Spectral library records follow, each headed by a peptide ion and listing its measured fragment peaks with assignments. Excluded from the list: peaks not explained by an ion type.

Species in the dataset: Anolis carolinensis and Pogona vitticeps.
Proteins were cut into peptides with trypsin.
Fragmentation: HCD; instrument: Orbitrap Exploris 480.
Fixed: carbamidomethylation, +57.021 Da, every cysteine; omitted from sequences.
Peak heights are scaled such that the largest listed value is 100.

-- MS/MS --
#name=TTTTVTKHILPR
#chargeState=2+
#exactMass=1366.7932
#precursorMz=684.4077
1) peak 175.107 18 (a2)
2) peak 185.093 21 (b2-H2O)
3) peak 203.103 27 (b2)
4) peak 255.146 14 (y2-NH3)
5) peak 272.173 43 (y2)
6) peak 286.140 27 (b3-H2O)
7) peak 385.259 18 (y3)
8) peak 387.189 27 (b4-H2O)
9) peak 405.196 11 (b4)
10) peak 486.261 11 (b5-H2O)
11) peak 498.343 16 (y4)
12) peak 532.837 15 (y9^2)
13) peak 583.361 43 (y10^2)
14) peak 633.885 21 (y11^2)
15) peak 635.404 72 (y5)
16) peak 675.401 22 (precursor-H2O^2)
17) peak 763.496 33 (y6)
18) peak 852.455 14 (b8-H2O)
19) peak 853.441 11 (b8-NH3)
20) peak 864.544 100 (y7)
21) peak 963.612 36 (y8)
22) peak 983.553 11 (b9)
23) peak 1064.663 37 (y9)
24) peak 1165.710 43 (y10)
Probability: 0.99

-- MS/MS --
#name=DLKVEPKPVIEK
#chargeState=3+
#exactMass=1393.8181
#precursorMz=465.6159
1) peak 129.103 100 (y1-H2O)
2) peak 130.087 14 (y1-NH3)
3) peak 147.114 18 (y1)
4) peak 169.135 10 (int. PV-CO)
5) peak 197.130 14 (int. PV)
6) peak 201.124 41 (a2)
7) peak 226.156 23 (int. PK)
8) peak 229.119 10 (b2)
9) peak 258.146 9 (y2-H2O)
10) peak 276.157 5 (y2)
11) peak 293.184 13 (y5^2)
12) peak 310.213 8 (int. PVI)
13) peak 357.217 6 (b3)
14) peak 389.240 11 (y3)
15) peak 405.757 13 (y7^2)
16) peak 427.275 11 (y11^3)
17) peak 439.259 6 (b4-NH3)
18) peak 583.865 14 (y10^2)
19) peak 585.360 55 (y5)
20) peak 810.503 7 (y7)
Probability: 0.99

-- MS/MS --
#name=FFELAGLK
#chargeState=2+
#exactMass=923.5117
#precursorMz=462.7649
1) peak 120.081 100 (imm F)
2) peak 129.103 5 (y1-H2O)
3) peak 130.086 3 (y1-NH3)
4) peak 147.113 7 (y1)
5) peak 242.151 2 (int. LAG)
6) peak 249.123 1 (int. FE-CO)
7) peak 260.197 3 (y2)
8) peak 267.150 30 (a2)
9) peak 277.118 3 (int. FE)
10) peak 295.146 6 (b2)
11) peak 317.218 7 (y3)
12) peak 371.194 3 (int. ELAG)
13) peak 388.256 9 (y4)
14) peak 390.202 1 (int. FEL)
15) peak 424.189 2 (b3)
16) peak 501.341 9 (y5)
17) peak 612.375 5 (y6-H2O)
18) peak 630.384 32 (y6)
19) peak 777.454 21 (y7)
Probability: 0.99